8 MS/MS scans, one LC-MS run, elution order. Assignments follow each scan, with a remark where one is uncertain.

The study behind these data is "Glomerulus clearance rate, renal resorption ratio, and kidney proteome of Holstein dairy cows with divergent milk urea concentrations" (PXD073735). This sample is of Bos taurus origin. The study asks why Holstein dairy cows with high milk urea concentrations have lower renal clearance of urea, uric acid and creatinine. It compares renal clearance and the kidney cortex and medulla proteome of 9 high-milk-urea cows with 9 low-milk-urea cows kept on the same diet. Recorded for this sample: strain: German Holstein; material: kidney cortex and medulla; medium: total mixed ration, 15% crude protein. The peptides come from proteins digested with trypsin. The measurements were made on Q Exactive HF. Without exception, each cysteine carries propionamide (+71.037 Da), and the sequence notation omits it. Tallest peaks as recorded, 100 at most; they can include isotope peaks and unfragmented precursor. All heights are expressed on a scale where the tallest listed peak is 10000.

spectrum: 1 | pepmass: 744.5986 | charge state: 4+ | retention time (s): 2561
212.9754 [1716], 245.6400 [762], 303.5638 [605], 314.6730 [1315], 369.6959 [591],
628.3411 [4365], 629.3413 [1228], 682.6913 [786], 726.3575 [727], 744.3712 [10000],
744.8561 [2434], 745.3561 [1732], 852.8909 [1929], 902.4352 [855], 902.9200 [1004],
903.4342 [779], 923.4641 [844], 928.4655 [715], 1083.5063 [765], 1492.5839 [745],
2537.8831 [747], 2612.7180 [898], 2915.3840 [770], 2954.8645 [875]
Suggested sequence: STEACHNVGLLAHDGQVNEDGQPNLER with an M+1 precursor
Certainty: tentative, 60%
Other possibilities: anything else (tentative, 40%)
Explained peaks: 314.6730 = y(5)^2+ | 369.6959 = y(6)-H2O^2+ | 628.3411 = y(5) | 629.3413 = y(5) isotope | 852.8909 = b(16)^2+ | 902.4352 = b(17)^2+ | 928.4655 = y(8) | 1083.5063 = b(10)

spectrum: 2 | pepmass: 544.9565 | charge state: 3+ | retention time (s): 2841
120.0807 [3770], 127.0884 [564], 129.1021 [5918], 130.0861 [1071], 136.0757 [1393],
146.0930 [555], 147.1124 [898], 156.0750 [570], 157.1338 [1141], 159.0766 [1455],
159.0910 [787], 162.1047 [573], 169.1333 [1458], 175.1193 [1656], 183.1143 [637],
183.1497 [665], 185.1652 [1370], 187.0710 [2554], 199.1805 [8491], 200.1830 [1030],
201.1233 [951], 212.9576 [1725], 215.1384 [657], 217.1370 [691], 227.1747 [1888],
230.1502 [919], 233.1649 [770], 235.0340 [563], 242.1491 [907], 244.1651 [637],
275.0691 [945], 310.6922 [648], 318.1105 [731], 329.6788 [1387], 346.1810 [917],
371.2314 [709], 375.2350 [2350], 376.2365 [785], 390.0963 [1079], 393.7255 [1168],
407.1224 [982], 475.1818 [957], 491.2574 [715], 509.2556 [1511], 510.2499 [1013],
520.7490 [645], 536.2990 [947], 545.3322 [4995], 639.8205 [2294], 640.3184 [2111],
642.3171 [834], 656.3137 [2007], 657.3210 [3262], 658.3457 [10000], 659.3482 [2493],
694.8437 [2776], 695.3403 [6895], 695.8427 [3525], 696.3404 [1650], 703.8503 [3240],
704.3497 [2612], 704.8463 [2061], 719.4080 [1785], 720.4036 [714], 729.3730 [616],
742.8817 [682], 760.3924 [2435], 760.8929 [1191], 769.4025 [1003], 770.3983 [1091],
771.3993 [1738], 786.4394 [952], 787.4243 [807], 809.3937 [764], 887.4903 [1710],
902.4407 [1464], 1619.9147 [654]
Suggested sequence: LLQM(+31.99)DLTKPADISR
Certainty: good, 85%
Other possibilities: anything else (speculative, 15%)
Explained peaks: 159.0766 = internal AD-CO | 175.1193 = y(1) | 183.1143 = internal IS-H2O | 187.0710 = internal AD | 199.1805 = a(2) | 200.1830 = a(2) isotope | 201.1233 = internal IS | 215.1384 = internal LT | 227.1747 = b(2) | 230.1502 = internal TK | 242.1491 = internal LQ | 329.6788 = y(6)^2+ | 375.2350 = y(3) | 376.2365 = y(3) isotope | 393.7255 = y(7)^2+ | 407.1224 = internal QM(+31.99)D | 639.8205 = y(11)^2+ | 640.3184 = y(11)^2+ isotope | 658.3457 = y(6) | 659.3482 = y(6) isotope | 694.8437 = y(12)-H2O^2+ | 695.3403 = y(12)-NH3^2+ | 695.8427 = y(12)-NH3^2+ isotope | 696.3404 = y(12)-NH3^2+ 2nd isotope | 703.8503 = y(12)^2+ | 704.3497 = y(12)^2+ isotope | 704.8463 = y(12)^2+ 2nd isotope | 760.3924 = y(13)^2+ | 760.8929 = y(13)^2+ isotope | 786.4394 = y(7) | 887.4903 = y(8)

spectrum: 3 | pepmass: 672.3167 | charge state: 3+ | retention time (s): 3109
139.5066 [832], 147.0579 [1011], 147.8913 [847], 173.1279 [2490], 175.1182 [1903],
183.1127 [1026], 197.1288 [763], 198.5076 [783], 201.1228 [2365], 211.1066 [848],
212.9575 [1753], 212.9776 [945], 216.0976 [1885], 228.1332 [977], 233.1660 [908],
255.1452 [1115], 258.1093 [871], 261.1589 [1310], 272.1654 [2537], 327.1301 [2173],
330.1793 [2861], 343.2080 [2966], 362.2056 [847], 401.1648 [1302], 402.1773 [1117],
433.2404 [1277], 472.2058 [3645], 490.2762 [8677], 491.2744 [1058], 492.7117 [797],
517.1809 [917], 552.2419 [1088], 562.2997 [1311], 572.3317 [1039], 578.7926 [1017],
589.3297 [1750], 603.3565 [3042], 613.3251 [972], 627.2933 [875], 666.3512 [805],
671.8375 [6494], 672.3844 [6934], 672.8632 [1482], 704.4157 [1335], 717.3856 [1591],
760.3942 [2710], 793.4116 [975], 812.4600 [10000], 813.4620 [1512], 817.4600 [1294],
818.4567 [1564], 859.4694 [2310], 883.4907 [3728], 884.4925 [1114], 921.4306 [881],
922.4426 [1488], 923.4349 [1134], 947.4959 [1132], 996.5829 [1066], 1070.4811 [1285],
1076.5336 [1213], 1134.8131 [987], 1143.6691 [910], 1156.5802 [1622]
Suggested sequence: LNCSQGYTEENTIFAPR with an M+1 precursor
Certainty: firm, 99%
Explained peaks: 175.1182 = y(1) | 211.1066 = b(2)-NH3 | 228.1332 = b(2) | 255.1452 = y(2)-NH3 | 343.2080 = y(3) | 362.2056 = internal TIF | 402.1773 = b(3) | 433.2404 = internal TIFA | 490.2762 = y(4) | 603.3565 = y(5) | 704.4157 = y(6) | 818.4567 = y(7) | 947.4959 = y(8) | 1076.5336 = y(9)

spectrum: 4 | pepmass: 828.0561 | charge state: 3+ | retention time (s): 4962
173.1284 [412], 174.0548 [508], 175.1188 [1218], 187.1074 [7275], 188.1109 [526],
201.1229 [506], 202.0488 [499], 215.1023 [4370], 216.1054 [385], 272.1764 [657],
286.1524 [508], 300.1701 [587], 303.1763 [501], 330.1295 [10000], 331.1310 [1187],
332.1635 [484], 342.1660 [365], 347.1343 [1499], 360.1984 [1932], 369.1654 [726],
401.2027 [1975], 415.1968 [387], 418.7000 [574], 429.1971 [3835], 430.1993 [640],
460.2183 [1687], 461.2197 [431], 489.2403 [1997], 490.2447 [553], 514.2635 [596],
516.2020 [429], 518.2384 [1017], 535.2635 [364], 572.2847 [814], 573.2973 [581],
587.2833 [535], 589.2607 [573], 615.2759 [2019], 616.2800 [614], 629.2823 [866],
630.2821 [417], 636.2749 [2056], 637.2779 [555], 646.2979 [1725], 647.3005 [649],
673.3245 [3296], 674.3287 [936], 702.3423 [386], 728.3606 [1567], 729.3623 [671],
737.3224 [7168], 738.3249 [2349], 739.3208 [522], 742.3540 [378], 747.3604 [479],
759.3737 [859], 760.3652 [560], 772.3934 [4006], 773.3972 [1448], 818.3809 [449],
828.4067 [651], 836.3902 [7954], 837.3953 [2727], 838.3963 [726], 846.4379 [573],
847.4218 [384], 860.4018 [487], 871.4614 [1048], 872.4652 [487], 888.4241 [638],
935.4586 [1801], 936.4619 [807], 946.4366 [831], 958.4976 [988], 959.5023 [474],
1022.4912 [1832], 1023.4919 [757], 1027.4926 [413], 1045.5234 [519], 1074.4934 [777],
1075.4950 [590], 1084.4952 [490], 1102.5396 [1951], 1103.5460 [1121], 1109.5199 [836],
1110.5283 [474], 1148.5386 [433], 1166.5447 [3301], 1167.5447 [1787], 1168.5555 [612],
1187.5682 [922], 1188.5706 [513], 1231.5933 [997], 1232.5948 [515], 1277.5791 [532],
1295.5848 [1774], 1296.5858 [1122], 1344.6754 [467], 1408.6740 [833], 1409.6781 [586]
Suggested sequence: DVDVWLW(+31.99)QLEGSSVVTM(+15.99)EGQR
Certainty: good, 90%
Explained peaks: 173.1284 = internal VT-CO | 175.1188 = y(1) | 187.1074 = a(2) | 188.1109 = a(2) isotope | 201.1229 = internal VT | 215.1023 = b(2) | 216.1054 = b(2) isotope | 272.1764 = internal WL-CO | 286.1524 = y(2)-NH3 | 300.1701 = internal WL | 303.1763 = y(2) | 330.1295 = b(3) | 331.1310 = b(3) isotope | 347.1343 = internal W(+31.99)Q | 360.1984 = y(3) | 369.1654 = y(6)^2+ | 401.2027 = a(4) | 418.7000 = y(7)^2+ | 429.1971 = b(4) | 430.1993 = b(4) isotope | 460.2183 = internal LW(+31.99)Q | 461.2197 = internal LW(+31.99)Q isotope | 489.2403 = y(4) | 490.2447 = y(4) isotope | 514.2635 = internal DVWL | 518.2384 = internal WLW(+31.99) | 587.2833 = a(5) | 589.2607 = internal W(+31.99)QLE | 615.2759 = b(5) | 616.2800 = b(5) isotope | 636.2749 = y(5) | 637.2779 = y(5) isotope | 646.2979 = internal WLW(+31.99)Q | 647.3005 = internal WLW(+31.99)Q isotope | 673.3245 = y(6)-CH4SO | 674.3287 = y(6)-CH4SO isotope | 728.3606 = b(6) | 729.3623 = b(6) isotope | 737.3224 = y(6) | 738.3249 = y(6) isotope | 772.3934 = y(7)-CH4SO | 773.3972 = y(7)-CH4SO isotope | 818.3809 = y(7)-H2O | 836.3902 = y(7) | 837.3953 = y(7) isotope | 838.3963 = y(7) 2nd isotope | 871.4614 = y(8)-CH4SO | 872.4652 = y(8)-CH4SO isotope | 935.4586 = y(8) | 936.4619 = y(8) isotope | 946.4366 = b(7) | 958.4976 = y(9)-CH4SO | 959.5023 = y(9)-CH4SO isotope | 1022.4912 = y(9) | 1023.4919 = y(9) isotope | 1027.4926 = y(17)^2+ | 1045.5234 = y(10)-CH4SO | 1074.4934 = b(8) | 1075.4950 = b(8) isotope | 1102.5396 = y(11)-CH4SO | 1103.5460 = y(11)-CH4SO isotope | 1109.5199 = y(10) | 1110.5283 = y(10) isotope | 1148.5386 = y(11)-H2O | 1166.5447 = y(11) | 1167.5447 = y(11) isotope | 1168.5555 = y(11) 2nd isotope | 1187.5682 = b(9) | 1188.5706 = b(9) isotope | 1231.5933 = y(12)-CH4SO | 1232.5948 = y(12)-CH4SO isotope | 1277.5791 = y(12)-H2O | 1295.5848 = y(12) | 1296.5858 = y(12) isotope | 1344.6754 = y(13)-CH4SO | 1408.6740 = y(13) | 1409.6781 = y(13) isotope

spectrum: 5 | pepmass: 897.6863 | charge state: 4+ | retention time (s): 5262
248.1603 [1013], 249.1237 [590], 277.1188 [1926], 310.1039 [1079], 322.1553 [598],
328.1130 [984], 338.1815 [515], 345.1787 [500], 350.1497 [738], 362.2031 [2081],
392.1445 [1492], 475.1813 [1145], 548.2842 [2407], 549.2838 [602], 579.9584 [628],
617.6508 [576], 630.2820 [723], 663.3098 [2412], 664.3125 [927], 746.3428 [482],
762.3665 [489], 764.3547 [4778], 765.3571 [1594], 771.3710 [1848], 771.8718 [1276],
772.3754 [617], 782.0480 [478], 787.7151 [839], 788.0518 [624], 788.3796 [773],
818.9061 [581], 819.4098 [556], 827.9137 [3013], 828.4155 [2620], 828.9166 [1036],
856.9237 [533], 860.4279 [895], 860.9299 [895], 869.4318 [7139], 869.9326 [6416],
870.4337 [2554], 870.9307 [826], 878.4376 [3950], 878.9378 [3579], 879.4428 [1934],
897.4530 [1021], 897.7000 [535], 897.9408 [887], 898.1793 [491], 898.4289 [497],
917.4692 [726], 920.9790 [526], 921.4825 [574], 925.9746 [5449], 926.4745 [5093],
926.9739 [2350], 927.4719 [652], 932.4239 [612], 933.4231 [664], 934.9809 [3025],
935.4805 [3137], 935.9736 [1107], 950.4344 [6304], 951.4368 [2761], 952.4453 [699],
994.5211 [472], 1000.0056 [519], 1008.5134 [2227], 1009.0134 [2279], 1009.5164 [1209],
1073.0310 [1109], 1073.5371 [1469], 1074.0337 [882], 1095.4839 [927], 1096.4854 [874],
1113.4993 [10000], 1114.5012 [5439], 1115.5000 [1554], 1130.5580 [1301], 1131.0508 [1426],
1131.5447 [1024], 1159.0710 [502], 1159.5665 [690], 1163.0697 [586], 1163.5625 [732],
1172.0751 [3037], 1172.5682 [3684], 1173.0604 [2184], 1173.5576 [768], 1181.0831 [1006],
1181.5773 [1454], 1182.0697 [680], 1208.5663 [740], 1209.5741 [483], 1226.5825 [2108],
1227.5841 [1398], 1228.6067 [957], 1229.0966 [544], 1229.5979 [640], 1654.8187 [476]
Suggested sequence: HTVYETGTLSHPFAITIFEDTIYWTDWNTK with an M+1 precursor
Certainty: firm, 99%
Explained peaks: 248.1603 = y(2) | 249.1237 = internal FE-CO | 277.1188 = internal FE | 322.1553 = internal YW-CO | 338.1815 = b(3) | 345.1787 = y(3)-NH3 | 350.1497 = internal YW | 362.2031 = y(3) | 392.1445 = internal FED | 548.2842 = y(4) | 549.2838 = y(4) isotope | 630.2820 = b(5) | 663.3098 = y(5) | 664.3125 = y(5) isotope | 746.3428 = y(6)-H2O | 762.3665 = b(14)-H2O^2+ | 764.3547 = y(6) | 765.3571 = y(6) isotope | 771.3710 = b(14)^2+ | 771.8718 = b(14)^2+ isotope | 772.3754 = b(14)^2+ 2nd isotope | 787.7151 = b(21)^3+ | 788.0518 = b(21)^3+ isotope | 788.3796 = b(21)^3+ 2nd isotope | 818.9061 = b(15)-H2O^2+ | 819.4098 = b(15)-H2O^2+ isotope | 827.9137 = b(15)^2+ | 828.4155 = b(15)^2+ isotope | 828.9166 = b(15)^2+ 2nd isotope | 869.4318 = b(16)-H2O^2+ | 869.9326 = b(16)-H2O^2+ isotope | 870.4337 = b(16)-H2O^2+ 2nd isotope | 870.9307 = b(16)-H2O^2+ 3rd isotope | 878.4376 = b(16)^2+ | 878.9378 = b(16)^2+ isotope | 879.4428 = b(16)^2+ 2nd isotope | 925.9746 = b(17)-H2O^2+ | 926.4745 = b(17)-H2O^2+ isotope | 926.9739 = b(17)-H2O^2+ 2nd isotope | 927.4719 = b(17)-H2O^2+ 3rd isotope | 932.4239 = y(7)-H2O | 933.4231 = y(7)-H2O isotope | 934.9809 = b(17)^2+ | 935.4805 = b(17)^2+ isotope | 950.4344 = y(7) | 951.4368 = y(7) isotope | 952.4453 = y(7) 2nd isotope | 1008.5134 = b(18)^2+ | 1009.0134 = b(18)^2+ isotope | 1009.5164 = b(18)^2+ 2nd isotope | 1073.0310 = b(19)^2+ | 1073.5371 = b(19)^2+ isotope | 1074.0337 = b(19)^2+ 2nd isotope | 1095.4839 = y(8)-H2O | 1096.4854 = y(8)-H2O isotope | 1113.4993 = y(8) | 1114.5012 = y(8) isotope | 1115.5000 = y(8) 2nd isotope | 1130.5580 = b(20)^2+ | 1131.0508 = b(20)^2+ isotope | 1131.5447 = b(20)^2+ 2nd isotope | 1172.0751 = b(21)-H2O^2+ | 1172.5682 = b(21)-H2O^2+ isotope | 1173.0604 = b(21)-H2O^2+ 2nd isotope | 1173.5576 = b(21)-H2O^2+ 3rd isotope | 1181.0831 = b(21)^2+ | 1181.5773 = b(21)^2+ isotope | 1182.0697 = b(21)^2+ 2nd isotope | 1208.5663 = b(11)-H2O | 1209.5741 = b(11)-H2O isotope | 1226.5825 = b(11) | 1227.5841 = b(11) isotope | 1228.6067 = b(22)-H2O^2+ | 1654.8187 = b(15)

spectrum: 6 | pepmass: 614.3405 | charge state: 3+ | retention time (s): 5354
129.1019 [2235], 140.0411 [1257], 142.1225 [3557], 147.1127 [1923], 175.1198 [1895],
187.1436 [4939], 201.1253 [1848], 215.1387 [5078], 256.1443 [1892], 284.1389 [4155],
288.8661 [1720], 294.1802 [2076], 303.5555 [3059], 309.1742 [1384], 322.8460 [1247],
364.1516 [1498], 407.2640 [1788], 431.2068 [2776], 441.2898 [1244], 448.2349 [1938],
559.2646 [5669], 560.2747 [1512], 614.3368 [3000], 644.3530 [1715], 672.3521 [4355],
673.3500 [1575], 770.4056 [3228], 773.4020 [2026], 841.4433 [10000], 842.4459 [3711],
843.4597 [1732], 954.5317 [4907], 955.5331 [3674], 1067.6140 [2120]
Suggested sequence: ITPWFQIIADTFLFK with an M+1 precursor
Certainty: firm, 99%
Explained peaks: 129.1019 = y(1)-H2O | 147.1127 = y(1) | 187.1436 = a(2) | 215.1387 = b(2) | 256.1443 = internal PW-CO | 284.1389 = internal PW | 294.1802 = y(2) | 364.1516 = internal DTF | 407.2640 = y(3) | 431.2068 = internal PWF | 559.2646 = internal PWFQ | 672.3521 = internal PWFQI | 673.3500 = internal PWFQI isotope | 770.4056 = y(6) | 773.4020 = b(6) | 841.4433 = y(7) | 842.4459 = y(7) isotope | 954.5317 = y(8) | 955.5331 = y(8) isotope | 1067.6140 = y(9)

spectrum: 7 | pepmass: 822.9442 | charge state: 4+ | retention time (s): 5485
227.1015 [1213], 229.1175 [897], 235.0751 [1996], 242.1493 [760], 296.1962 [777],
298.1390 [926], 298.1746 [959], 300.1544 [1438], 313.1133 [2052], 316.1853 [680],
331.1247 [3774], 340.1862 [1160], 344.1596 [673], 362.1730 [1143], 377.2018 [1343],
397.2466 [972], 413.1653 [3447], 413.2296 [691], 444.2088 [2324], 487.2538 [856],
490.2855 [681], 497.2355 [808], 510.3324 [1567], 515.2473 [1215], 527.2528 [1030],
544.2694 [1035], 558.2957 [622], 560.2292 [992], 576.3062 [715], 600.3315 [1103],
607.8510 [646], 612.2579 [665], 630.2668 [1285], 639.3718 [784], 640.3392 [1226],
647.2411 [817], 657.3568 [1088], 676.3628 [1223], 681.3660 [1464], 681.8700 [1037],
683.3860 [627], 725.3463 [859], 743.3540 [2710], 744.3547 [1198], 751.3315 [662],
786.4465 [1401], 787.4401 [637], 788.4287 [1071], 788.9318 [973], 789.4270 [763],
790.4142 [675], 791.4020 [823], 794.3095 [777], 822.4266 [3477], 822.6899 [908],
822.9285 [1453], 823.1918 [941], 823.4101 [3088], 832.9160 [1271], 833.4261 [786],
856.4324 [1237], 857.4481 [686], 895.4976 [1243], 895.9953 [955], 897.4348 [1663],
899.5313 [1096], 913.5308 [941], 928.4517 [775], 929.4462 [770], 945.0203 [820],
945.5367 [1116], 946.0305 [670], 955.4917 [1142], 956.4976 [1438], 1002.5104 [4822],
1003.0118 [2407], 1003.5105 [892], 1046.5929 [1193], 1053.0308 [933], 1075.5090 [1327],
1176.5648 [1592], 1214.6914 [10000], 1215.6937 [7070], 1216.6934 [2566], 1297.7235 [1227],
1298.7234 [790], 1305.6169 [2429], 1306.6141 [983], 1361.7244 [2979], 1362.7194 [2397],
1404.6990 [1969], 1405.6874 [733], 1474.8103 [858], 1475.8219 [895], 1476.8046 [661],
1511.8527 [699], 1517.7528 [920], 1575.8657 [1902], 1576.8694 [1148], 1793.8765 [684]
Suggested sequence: DSQIADILSTAGNIVTITIM(+15.99)PAFIFEHIIK with an M+1 precursor
Certainty: fair, 75%
Other possibilities: DSQIADILSTAGN(+0.98)IVTITIM(+15.99)PAFIFEHIIK (speculative, 20%)
Deamidation and a 13C precursor both add about 1 Da.
Explained peaks (best match): 298.1746 = internal TIT-H2O | 300.1544 = internal IAD | 313.1133 = b(3)-H2O | 316.1853 = internal TIT | 331.1247 = b(3) | 344.1596 = internal TIM(+15.99)-H2O | 362.1730 = internal TIM(+15.99) | 444.2088 = b(4) | 497.2355 = b(5)-H2O | 510.3324 = y(4) | 515.2473 = b(5) | 607.8510 = y(10)^2+ | 612.2579 = b(6)-H2O | 630.2668 = b(6) | 639.3718 = y(5) | 681.3660 = y(11)^2+ | 681.8700 = y(11)^2+ isotope | 725.3463 = b(7)-H2O | 743.3540 = b(7) | 744.3547 = b(7) isotope | 786.4465 = y(6) | 788.4287 = y(13)^2+ | 788.9318 = y(13)^2+ isotope | 789.4270 = y(13)^2+ 2nd isotope | 822.6899 = p^4+ | 856.4324 = b(8) | 895.4976 = y(15)^2+ | 895.9953 = y(15)^2+ isotope | 899.5313 = y(7) | 945.0203 = y(16)^2+ | 1046.5929 = y(8) | 1214.6914 = y(10) | 1215.6937 = y(10) isotope | 1216.6934 = y(10) 2nd isotope | 1297.7235 = y(11)-CH4SO | 1298.7234 = y(11)-CH4SO isotope | 1361.7244 = y(11) | 1362.7194 = y(11) isotope | 1474.8103 = y(12) | 1475.8219 = y(12) isotope | 1511.8527 = y(13)-CH4SO | 1575.8657 = y(13) | 1576.8694 = y(13) isotope

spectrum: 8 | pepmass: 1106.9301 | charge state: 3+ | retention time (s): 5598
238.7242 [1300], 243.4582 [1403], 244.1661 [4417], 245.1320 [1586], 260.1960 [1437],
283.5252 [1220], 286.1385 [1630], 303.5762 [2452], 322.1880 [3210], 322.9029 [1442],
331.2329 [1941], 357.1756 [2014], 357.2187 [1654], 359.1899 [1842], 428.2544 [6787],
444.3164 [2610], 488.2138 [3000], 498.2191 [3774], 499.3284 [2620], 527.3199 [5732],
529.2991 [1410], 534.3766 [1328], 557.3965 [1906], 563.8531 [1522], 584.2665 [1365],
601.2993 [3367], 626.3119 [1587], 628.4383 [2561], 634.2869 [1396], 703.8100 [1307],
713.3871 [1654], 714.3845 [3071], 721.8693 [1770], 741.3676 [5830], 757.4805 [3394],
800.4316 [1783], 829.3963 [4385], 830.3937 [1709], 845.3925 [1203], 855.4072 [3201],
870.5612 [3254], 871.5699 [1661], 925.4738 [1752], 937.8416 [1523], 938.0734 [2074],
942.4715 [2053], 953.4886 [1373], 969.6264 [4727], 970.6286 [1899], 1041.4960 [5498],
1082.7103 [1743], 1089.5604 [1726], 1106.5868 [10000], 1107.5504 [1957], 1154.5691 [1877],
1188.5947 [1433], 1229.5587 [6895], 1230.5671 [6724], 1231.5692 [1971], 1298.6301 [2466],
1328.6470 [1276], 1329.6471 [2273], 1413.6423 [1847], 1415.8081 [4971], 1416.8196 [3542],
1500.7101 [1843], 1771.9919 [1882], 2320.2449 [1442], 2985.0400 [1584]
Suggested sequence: MLENIIDLFNQTIGDAISDMLVIEAILALK with an M+2 precursor
Certainty: fair, 80%
Other possibilities: MLENIIDLFN(+0.98)QTIGDAISDMLVIEAILALK with an M+1 precursor (speculative, 15%)
Deamidation and a 13C precursor both add about 1 Da.
Explained peaks (best match): 245.1320 = b(2) | 260.1960 = y(2) | 286.1385 = internal IGD | 331.2329 = y(3) | 357.1756 = internal LEN | 444.3164 = y(4) | 488.2138 = b(4) | 557.3965 = y(5) | 584.2665 = b(5)-NH3 | 601.2993 = b(5) | 628.4383 = y(6) | 714.3845 = b(6) | 757.4805 = y(7) | 870.5612 = y(8) | 871.5699 = y(8) isotope | 925.4738 = b(8)-NH3 | 969.6264 = y(9) | 970.6286 = y(9) isotope | 1082.7103 = y(10) | 1089.5604 = b(9) | 1415.8081 = y(13) | 1416.8196 = y(13) isotope | 1771.9919 = y(17)